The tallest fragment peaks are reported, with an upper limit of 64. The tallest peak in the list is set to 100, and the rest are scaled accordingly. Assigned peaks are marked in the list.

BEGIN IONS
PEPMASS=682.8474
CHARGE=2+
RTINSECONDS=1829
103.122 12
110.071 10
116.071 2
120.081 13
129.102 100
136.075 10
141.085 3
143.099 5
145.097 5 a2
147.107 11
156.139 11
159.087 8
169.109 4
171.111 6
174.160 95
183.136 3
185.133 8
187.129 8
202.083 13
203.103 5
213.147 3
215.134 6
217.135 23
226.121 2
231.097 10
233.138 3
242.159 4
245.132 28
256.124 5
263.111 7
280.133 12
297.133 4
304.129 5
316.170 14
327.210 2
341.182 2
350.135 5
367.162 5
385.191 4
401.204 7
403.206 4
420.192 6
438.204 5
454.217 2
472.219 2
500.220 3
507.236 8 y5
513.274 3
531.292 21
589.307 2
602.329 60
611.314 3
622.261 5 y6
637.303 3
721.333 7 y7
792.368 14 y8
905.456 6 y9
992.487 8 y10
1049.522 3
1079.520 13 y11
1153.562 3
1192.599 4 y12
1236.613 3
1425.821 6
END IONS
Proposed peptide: TALSSLAVDGGMSR, high, 90%
PTMs: none; Calculated monoisotopic mass: 1363.6766 Da; Mass error: +2.7 ppm; Bond coverage: 8 of 13; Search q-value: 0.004; Residues the ladder does not order: T1-A2, G10-R14

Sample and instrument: The proteins were cleaved with trypsin.